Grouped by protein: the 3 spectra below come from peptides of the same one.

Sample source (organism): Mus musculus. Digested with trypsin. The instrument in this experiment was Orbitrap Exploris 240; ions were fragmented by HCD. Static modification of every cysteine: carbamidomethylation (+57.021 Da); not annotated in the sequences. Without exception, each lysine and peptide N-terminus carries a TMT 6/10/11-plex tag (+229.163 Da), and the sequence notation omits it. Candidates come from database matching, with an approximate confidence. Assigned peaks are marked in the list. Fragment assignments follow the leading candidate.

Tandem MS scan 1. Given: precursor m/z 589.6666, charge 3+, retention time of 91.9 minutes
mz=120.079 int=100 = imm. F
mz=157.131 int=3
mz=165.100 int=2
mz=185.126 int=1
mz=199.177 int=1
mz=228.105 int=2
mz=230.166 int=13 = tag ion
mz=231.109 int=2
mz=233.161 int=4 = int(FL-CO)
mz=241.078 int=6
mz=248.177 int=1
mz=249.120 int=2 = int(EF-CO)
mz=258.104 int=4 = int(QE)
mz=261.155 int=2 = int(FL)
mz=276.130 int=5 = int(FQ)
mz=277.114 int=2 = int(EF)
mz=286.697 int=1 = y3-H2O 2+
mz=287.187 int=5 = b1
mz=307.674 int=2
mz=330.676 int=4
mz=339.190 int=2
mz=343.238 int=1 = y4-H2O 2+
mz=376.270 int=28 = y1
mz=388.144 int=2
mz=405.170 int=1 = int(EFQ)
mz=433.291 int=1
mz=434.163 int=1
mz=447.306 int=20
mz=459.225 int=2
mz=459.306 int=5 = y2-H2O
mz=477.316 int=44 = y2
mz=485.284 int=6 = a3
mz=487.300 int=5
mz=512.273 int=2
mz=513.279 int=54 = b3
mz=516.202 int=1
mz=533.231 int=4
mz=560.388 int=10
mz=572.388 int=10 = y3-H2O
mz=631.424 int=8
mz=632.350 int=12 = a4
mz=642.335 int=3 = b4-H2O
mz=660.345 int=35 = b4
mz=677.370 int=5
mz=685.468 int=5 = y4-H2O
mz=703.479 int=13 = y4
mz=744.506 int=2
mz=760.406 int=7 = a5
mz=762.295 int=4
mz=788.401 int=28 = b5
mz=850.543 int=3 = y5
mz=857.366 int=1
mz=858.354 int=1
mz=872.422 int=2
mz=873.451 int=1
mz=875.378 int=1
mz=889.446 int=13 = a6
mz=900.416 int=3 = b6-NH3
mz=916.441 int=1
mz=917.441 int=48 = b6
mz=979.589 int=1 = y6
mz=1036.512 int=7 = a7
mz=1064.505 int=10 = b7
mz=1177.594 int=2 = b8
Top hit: GPEFQEFLLTK
Confidence in the match: 99%

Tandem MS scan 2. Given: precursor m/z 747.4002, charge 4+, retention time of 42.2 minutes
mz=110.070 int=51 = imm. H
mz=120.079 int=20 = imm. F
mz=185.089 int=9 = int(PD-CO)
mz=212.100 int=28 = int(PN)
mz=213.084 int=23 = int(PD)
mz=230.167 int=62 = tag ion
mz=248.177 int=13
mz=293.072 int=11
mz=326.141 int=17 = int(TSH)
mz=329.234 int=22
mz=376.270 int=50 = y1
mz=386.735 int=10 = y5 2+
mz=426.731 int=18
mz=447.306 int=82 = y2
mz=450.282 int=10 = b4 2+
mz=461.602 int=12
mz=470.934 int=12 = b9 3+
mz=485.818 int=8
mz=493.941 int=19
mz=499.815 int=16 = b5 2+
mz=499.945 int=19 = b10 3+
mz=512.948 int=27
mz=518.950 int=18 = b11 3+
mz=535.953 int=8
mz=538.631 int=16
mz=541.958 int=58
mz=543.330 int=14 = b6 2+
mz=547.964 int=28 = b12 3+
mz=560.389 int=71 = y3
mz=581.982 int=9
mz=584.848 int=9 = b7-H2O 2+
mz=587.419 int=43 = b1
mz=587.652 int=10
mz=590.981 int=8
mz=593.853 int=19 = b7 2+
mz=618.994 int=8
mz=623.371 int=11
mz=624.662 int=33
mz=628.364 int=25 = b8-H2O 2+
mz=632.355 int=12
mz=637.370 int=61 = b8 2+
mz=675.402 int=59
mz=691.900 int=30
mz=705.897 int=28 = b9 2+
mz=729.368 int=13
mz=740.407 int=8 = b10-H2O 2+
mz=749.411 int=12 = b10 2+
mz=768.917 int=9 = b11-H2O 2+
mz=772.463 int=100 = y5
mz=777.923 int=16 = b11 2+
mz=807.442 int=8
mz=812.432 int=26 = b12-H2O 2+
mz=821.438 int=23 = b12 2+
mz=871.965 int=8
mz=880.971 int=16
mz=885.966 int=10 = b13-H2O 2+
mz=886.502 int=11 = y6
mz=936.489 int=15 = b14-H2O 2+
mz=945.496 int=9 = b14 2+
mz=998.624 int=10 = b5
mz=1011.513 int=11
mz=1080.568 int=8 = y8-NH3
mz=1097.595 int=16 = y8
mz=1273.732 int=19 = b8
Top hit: KPNTVSTSHSGSFTPNNPDLAK
Confidence in the match: 99%

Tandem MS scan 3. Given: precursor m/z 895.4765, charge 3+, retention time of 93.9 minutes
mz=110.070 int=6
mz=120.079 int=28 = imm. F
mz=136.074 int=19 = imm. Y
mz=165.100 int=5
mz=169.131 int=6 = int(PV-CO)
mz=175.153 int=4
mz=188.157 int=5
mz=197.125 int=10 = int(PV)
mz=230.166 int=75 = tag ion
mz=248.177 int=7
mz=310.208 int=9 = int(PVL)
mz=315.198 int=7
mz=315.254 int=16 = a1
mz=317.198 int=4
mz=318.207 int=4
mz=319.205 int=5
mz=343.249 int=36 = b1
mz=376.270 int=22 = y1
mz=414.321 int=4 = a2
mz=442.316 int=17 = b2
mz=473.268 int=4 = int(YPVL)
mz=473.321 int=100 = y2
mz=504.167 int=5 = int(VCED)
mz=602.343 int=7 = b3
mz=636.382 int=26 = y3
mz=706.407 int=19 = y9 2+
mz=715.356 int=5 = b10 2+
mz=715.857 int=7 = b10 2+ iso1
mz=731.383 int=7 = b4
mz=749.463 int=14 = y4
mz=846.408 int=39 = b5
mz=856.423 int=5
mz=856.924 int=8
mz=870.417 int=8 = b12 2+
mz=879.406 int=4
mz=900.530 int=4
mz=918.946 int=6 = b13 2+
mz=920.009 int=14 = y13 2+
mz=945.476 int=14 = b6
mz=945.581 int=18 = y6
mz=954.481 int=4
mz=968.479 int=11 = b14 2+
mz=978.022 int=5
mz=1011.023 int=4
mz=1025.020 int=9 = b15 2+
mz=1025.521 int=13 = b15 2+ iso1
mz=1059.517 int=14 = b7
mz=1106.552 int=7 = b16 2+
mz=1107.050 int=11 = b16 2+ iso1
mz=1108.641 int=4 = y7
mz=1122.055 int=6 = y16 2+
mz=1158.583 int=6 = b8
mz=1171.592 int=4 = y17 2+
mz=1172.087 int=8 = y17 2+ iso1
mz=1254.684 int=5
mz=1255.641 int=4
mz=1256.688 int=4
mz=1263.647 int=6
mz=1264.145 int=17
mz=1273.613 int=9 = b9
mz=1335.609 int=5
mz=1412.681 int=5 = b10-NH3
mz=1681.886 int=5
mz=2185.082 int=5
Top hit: LVCEDVNVDRFYPVLYPK
Confidence in the match: 99%

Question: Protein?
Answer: Rap1 GTPase-activating protein 1 (Rap1gap, A2ALS5).

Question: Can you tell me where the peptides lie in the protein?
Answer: LVCEDVNVDRFYPVLYPK (159-176), GPEFQEFLLTK (358-368), KPNTVSTSHSGSFTPNNPDLAK (451-472).

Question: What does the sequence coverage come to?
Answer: They cover 51 of 663 residues (8%).